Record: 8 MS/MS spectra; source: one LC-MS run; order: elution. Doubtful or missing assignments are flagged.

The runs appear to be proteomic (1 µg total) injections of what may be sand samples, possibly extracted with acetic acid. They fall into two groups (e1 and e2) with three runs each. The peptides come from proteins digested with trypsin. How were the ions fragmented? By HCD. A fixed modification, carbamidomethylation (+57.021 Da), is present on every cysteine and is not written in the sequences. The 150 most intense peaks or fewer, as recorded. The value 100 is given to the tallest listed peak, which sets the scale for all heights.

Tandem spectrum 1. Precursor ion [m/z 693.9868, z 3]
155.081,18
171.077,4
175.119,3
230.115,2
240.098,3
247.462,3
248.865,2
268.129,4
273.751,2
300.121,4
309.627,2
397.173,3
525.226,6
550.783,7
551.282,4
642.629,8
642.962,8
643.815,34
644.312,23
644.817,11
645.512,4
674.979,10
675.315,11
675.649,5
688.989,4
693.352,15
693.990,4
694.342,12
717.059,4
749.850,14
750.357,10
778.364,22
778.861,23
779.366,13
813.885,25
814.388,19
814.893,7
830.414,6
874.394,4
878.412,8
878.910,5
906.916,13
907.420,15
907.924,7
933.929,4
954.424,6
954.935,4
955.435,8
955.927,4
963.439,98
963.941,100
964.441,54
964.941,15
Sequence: GPP(ox)GEAGPDGEGGRP(ox)GQAGQTR - possible
Fragment ions: y1 at 175.119 | y8 at 830.414 | y11++ at 550.783 | y13++ at 643.815 | y15++ at 749.850 | y16++ at 778.364 | y17++ at 813.885 | y18++ at 878.412 | y19++ at 906.916 | y20++ at 963.439 | y20+++ at 642.629 | y21+++ at 674.979 | b2 at 155.081 | b3 at 268.129 | b6 at 525.226 | y20-H2O++ at 954.424 | precursor+++ at 693.990 | int. P(ox)G at 171.077 | int. QT at 230.115 | int. P(ox)GE at 300.121 | int. PP(ox)GE at 397.173 | y11++ M+1 at 551.282 | y20+++ M+1 at 642.962 | y13++ M+1 at 644.312 | y13++ M+2 at 644.817 | y21+++ M+1 at 675.315 | y21+++ M+2 at 675.649 | y15++ M+1 at 750.357 | y16++ M+1 at 778.861 | y16++ M+2 at 779.366 | y17++ M+1 at 814.388 | y17++ M+2 at 814.893 | y18++ M+1 at 878.910 | y19++ M+1 at 907.420 | y19++ M+2 at 907.924 | y20++ M+1 at 963.941 | y20++ M+2 at 964.441 | y20++ M+3 at 964.941

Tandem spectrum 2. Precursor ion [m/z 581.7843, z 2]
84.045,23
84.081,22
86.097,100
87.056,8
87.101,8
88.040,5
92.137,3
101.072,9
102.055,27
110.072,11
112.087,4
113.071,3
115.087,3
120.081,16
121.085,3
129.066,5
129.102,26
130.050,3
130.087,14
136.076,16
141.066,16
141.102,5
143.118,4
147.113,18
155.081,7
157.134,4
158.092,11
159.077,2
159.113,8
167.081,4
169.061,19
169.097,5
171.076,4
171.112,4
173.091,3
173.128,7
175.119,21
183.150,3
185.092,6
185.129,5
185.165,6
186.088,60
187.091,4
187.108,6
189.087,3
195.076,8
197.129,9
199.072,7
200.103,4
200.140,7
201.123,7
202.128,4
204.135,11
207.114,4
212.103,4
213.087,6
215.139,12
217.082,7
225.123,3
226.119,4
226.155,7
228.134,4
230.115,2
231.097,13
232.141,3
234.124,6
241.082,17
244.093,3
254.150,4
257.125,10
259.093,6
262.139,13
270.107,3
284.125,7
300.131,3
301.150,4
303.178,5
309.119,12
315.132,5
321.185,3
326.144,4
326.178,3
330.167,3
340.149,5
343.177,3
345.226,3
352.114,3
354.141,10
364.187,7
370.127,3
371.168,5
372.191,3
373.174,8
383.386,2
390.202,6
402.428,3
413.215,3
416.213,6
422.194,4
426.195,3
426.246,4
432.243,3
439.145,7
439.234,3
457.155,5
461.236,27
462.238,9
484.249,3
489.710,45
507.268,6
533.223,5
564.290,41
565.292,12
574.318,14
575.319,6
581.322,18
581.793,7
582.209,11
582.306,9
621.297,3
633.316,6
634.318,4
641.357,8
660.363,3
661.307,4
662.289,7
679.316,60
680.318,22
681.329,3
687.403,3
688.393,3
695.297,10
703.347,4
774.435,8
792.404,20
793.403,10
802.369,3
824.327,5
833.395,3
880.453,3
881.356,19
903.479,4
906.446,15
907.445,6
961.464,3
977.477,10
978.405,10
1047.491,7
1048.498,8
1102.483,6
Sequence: ANANLN(deam)GGFQR - confident
Mods: deamidation on N6
Monoisotopic mass: 1161.5527 Da
Precursor mass error: +1.2 ppm
Matched intensity: 39%
Bonds covered: 8 of 10
Fragment ions: y1 at 175.119 | y2 at 303.178 | y4 at 507.268 | y5 at 564.290 | y6 at 679.316 | y7 at 792.404 | y8 at 906.446 | y9 at 977.477 | b2 at 186.088 | b3 at 257.125 | b4 at 371.168 | b5 at 484.249 | y6-NH3 at 662.289 | b2-NH3 at 169.061 | b4-NH3 at 354.141 | a2 at 158.092 | int. NAN at 300.131 | int. NANL at 413.215 | immonium Q-NH3 at 84.045 | immonium L/I at 86.097 | immonium N at 87.056 | immonium Q at 101.072 | immonium R-NH3 at 112.087 | immonium F at 120.081 | immonium L/I M+1 at 87.101 | immonium F M+1 at 121.085 | b2 M+1 at 187.091 | y5 M+1 at 565.292 | y6 M+1 at 680.318 | y7 M+1 at 793.403 | y8 M+1 at 907.445

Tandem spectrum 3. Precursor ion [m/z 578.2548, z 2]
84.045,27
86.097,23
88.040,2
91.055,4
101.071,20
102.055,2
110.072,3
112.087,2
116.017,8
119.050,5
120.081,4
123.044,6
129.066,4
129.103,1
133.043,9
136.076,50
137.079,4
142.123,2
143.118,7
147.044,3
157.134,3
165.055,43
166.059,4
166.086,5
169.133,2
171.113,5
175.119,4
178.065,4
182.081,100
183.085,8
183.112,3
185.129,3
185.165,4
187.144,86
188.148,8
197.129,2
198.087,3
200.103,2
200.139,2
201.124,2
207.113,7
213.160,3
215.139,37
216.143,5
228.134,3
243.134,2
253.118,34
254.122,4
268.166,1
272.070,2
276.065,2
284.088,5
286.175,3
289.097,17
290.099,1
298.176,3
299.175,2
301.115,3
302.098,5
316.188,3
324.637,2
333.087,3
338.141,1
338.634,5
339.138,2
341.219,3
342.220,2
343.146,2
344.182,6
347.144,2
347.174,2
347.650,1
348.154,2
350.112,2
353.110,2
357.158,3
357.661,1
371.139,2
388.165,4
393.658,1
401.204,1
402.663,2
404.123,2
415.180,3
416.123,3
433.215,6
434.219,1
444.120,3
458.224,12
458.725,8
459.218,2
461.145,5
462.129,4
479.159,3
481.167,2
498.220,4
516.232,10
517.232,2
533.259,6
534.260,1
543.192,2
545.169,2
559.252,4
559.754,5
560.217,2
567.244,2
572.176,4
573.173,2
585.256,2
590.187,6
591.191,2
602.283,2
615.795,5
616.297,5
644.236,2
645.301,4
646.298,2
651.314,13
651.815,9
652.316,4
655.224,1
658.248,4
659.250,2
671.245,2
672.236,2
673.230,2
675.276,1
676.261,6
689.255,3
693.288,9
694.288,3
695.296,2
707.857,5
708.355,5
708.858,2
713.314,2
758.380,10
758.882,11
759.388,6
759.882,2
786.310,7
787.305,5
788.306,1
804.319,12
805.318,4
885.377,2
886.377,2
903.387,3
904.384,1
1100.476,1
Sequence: TLEGDCQVAY - confident
Mods: only the fixed ones
Monoisotopic mass: 1154.4914 Da
Precursor mass error: +3.2 ppm
Matched intensity: 59%
Bonds covered: 8 of 9
Fragment ions: y1 at 182.081 | y2 at 253.118 | b2 at 215.139 | b3 at 344.182 | b4 at 401.204 | b5 at 516.232 | b6 at 676.261 | b7 at 804.319 | b8 at 903.387 | b2-H2O at 197.129 | b5-H2O at 498.220 | b6-H2O at 658.248 | b7-H2O at 786.310 | b8-H2O at 885.377 | a2 at 187.144 | a3 at 316.188 | int. VA-CO at 143.118 | int. VA at 171.113 | int. QV-CO at 200.139 | int. QV at 228.134 | int. LE at 243.134 | int. DC at 276.065 | int. EGD-H2O at 284.088 | int. CQ at 289.097 | int. EGD at 302.098 | int. GDC at 333.087 | int. CQV at 388.165 | int. DCQ at 404.123 | int. LEGD at 415.180 | int. GDCQ at 461.145 | int. EGDC at 462.129 | immonium E-H2O at 84.045 | immonium L/I at 86.097 | immonium D at 88.040 | immonium Q at 101.071 | immonium E at 102.055 | immonium C(cam) at 133.043 | immonium Y at 136.076 | immonium Y M+1 at 137.079 | y1 M+1 at 183.085 | a2 M+1 at 188.148 | b2 M+1 at 216.143 | y2 M+1 at 254.122 | int. CQ M+1 at 290.099 | b5 M+1 at 517.232 | b6-H2O M+1 at 659.250 | b7 M+1 at 805.318 | b8-H2O M+1 at 886.377 | b8 M+1 at 904.384

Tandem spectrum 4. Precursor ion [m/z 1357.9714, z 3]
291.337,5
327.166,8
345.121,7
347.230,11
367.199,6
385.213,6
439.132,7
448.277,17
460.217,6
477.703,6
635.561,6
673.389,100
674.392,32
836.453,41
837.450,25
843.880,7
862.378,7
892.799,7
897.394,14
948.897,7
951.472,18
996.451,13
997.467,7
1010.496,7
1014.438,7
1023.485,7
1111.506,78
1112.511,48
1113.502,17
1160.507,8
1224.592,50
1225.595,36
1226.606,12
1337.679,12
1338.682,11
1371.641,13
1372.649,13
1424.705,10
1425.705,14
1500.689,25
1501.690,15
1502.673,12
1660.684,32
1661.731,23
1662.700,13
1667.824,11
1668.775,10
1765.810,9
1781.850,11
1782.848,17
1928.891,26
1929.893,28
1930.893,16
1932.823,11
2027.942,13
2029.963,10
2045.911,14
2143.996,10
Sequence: VLSCQN(deam)GHVDIFECPSSLVFNDQSLICDYPQTSLK - probable; VLSCQ(deam)NGHVDIFECPSSLVFNDQSLICDYPQTSLK - unlikely
The doubt is over which residue is modified.
Mods: deamidation on N6
Monoisotopic mass: 4070.8700 Da
Precursor mass error: +5.5 ppm
Matched intensity: 80%
Bonds covered: 19 of 34
Fragment ions (best match): y3 at 347.230 | y4 at 448.277 | y6 at 673.389 | y7 at 836.453 | y8 at 951.472 | y9 at 1111.506 | y11 at 1337.679 | y12 at 1424.705 | y14 at 1667.824 | y15 at 1781.850 | y16 at 1928.891 | y17 at 2027.942 | b4 at 460.217 | b8 at 897.394 | b9 at 996.451 | b11 at 1224.592 | b12 at 1371.641 | b13 at 1500.689 | b14 at 1660.684 | b19 at 2143.996 | b18-NH3++ at 1014.438 | int. PQT at 327.166 | int. CPS at 345.121 | int. CDY at 439.132 | y6 M+1 at 674.392 | y7 M+1 at 837.450 | y9 M+1 at 1112.511 | b11 M+1 at 1225.595 | b11 M+2 at 1226.606 | y11 M+1 at 1338.682 | b12 M+1 at 1372.649 | y12 M+1 at 1425.705 | b13 M+1 at 1501.690 | y15 M+1 at 1782.848 | y16 M+1 at 1929.893 | y16 M+2 at 1930.893

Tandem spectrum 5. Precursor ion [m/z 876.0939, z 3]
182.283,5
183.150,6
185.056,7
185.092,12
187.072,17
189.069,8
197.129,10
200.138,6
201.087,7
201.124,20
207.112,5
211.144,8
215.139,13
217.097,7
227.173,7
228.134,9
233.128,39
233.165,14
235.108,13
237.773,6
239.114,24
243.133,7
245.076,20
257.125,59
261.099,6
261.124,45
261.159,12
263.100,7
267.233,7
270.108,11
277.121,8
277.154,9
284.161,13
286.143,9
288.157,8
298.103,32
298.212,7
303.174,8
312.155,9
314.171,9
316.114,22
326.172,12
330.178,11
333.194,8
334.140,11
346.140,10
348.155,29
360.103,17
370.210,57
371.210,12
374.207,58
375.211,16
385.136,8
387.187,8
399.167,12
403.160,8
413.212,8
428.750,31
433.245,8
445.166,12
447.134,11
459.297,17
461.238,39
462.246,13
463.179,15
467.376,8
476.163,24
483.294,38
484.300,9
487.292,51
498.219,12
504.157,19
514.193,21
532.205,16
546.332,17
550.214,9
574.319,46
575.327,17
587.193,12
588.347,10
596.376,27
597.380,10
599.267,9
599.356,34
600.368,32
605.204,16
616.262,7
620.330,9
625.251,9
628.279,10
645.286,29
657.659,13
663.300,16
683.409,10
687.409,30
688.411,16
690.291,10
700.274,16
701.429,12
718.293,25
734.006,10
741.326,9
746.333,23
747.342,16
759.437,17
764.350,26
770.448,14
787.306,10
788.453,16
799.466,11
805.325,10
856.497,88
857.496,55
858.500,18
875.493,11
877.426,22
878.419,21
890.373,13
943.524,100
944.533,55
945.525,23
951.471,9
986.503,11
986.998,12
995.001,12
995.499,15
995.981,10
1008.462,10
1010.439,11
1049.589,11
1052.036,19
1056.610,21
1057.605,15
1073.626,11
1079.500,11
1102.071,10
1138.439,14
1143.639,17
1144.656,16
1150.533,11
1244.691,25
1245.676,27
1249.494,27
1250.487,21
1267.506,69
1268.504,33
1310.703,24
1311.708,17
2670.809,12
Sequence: AVGGQLTSM(ox)TERARAAEVCVMENK as its M+2 isotope - unlikely
Fragment ions: y2 at 261.159 | y4++ at 261.124 | y8 at 1008.462 | y9 at 1079.500 | y10 at 1150.533 | b3 at 228.134 | b5 at 413.212 | a3 at 200.138

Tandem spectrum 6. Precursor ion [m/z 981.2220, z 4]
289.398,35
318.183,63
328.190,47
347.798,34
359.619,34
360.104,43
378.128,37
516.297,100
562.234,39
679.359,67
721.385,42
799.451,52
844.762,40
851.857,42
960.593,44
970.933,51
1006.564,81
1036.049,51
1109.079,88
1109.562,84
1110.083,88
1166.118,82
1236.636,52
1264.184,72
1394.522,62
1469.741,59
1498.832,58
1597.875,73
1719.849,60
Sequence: AFVIDSGDDDDDEPVIFDDEIVGANHLTLLYPMIR as its M+2 isotope - possible
Fragment ions: y4 at 516.297 | y5 at 679.359 | y8 at 1006.564 | y13 at 1498.832 | y14 at 1597.875 | y14++ at 799.451 | y19++ at 1109.079 | b3 at 318.183 | b13 at 1394.522 | int. DDE at 360.104 | int. FDD at 378.128

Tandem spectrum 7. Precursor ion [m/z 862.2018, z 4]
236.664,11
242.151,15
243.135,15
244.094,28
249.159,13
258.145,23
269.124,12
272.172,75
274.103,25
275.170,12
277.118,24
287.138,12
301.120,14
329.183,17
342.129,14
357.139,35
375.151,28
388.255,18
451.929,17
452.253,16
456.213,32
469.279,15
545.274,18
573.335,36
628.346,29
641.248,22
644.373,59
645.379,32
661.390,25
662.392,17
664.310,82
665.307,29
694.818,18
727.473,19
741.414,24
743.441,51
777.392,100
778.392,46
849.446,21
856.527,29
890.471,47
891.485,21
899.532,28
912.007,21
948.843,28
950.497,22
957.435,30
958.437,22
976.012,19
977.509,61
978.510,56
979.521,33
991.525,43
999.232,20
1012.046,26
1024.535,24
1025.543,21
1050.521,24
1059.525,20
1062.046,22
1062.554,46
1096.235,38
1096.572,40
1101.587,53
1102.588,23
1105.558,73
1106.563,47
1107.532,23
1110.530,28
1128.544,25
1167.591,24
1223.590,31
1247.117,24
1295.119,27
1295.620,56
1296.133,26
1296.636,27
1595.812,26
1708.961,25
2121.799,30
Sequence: SADTVEGIAHELVTAELIDCHDLVIVAANLQK as its M+1 isotope - probable
Mods: only the fixed ones
Monoisotopic mass: 3443.7606 Da
Matched intensity: 33%
Bonds covered: 14 of 31
Fragment ions: y2 at 275.170 | y3 at 388.255 | y5 at 573.335 | y6 at 644.373 | y7 at 743.441 | y8 at 856.527 | y14 at 1595.812 | y17++ at 976.012 | y19++ at 1062.046 | y24+++ at 891.485 | y30+++ at 1096.235 | b3 at 274.103 | b4 at 375.151 | b12 at 1223.590 | b24++ at 1295.119 | y2-NH3 at 258.145 | y4-NH3++ at 243.135 | b4-H2O at 357.139 | b5-H2O at 456.213 | int. GIA at 242.151 | y6 M+1 at 645.379 | y19++ M+1 at 1062.554 | y30+++ M+1 at 1096.572 | b24++ M+1 at 1295.620 | b24++ M+2 at 1296.133 | b24++ M+3 at 1296.636

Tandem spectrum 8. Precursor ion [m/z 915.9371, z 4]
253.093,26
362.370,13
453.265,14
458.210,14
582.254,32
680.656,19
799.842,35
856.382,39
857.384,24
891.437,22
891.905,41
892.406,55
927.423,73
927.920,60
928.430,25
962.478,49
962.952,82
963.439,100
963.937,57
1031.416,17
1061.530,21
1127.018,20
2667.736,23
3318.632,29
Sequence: DHSELINEDMREELAAAIVDEMSVAMNGMTIPK as its M+1 isotope - probable
Mods: none
Monoisotopic mass: 3658.6987 Da
Matched intensity: 63%
Bonds covered: 10 of 32
Fragment ions: y8 at 891.437 | y9 at 962.478 | y10 at 1061.530 | b2 at 253.093 | b5 at 582.254 | b13++ at 799.842 | b14++ at 856.382 | b15++ at 891.905 | b16++ at 927.423 | b17++ at 962.952 | b15++ M+1 at 892.406 | b16++ M+1 at 927.920 | b16++ M+2 at 928.430